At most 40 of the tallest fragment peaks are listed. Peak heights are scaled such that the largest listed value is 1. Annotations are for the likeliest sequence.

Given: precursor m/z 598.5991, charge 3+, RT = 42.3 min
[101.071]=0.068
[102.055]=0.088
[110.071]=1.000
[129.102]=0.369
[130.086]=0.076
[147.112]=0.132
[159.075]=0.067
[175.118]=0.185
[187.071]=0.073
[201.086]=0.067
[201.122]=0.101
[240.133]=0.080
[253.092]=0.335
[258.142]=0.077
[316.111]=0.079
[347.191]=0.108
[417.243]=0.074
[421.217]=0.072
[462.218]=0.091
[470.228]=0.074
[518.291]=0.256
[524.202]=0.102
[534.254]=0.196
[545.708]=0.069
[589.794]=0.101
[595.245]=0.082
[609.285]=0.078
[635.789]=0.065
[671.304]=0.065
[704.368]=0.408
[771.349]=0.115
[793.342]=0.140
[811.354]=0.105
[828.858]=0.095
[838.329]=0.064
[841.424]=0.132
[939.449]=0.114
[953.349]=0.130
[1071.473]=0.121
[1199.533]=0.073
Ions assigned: y1 +R at 175.118 | y3 +LE at 417.243 | y4 +T at 518.291 | y5 +W at 704.368 | y6 +H at 841.424 | y6 2+ at 421.217 | y8 +DD at 1071.473 | y9 +Q at 1199.533 | y10 2+ +A at 635.789 | y11 2+ +A at 671.304 | y13 2+ +AE at 771.349 | y14 2+ +D at 828.858 | b2 +HD at 253.092 | b5 +AEA at 524.202 | b6 +A at 595.245 | b8 +QD at 838.329 | b9 +D at 953.349 | b10 2+ +H at 545.708 | internal DA-CO at 159.075 | internal DA at 187.071 | internal AE at 201.086 | internal DAE at 316.111 | imm Q at 101.071 | imm E at 102.055 | imm H at 110.071
Sequence: HDAEAAQDDHWTLER (0.99)
Modified residues: none
Elemental formula: C75H108N24O28
Theoretical neutral mass: 1792.7765 Da
Matched intensity: 68%
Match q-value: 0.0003
From protein: L,D-transpeptidase family protein (GXM18_26150, A0ABX6JH24)
Position in protein: 82-96
Residues the ladder does not order: A3-E4, L13-E14

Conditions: Sampled organism(s): Blautia producta ATCC 27340 = DSM 2950. Cells were lysed by freeze-thaw in guanidine buffer. Large proteins were depleted by ACN precipitation with NaCl/TFA (acidic) or TEAB (basic). Samples were trypsin-digested for bottom-up C18 nanoLC-MS/MS (Q Exactive Plus, DDA HCD) or run intact by top-down C4 LC-FAIMS-MS/MS (Orbitrap Fusion Lumos). Conditions of this sample: strain: DSM 2950; genome: CP039126; material: cells; time: exponential phase; medium: YCFA; extract: low-molecular-weight fraction, basic depletion (ACN/TEAB). The protease used was trypsin. Fragmentation by HCD.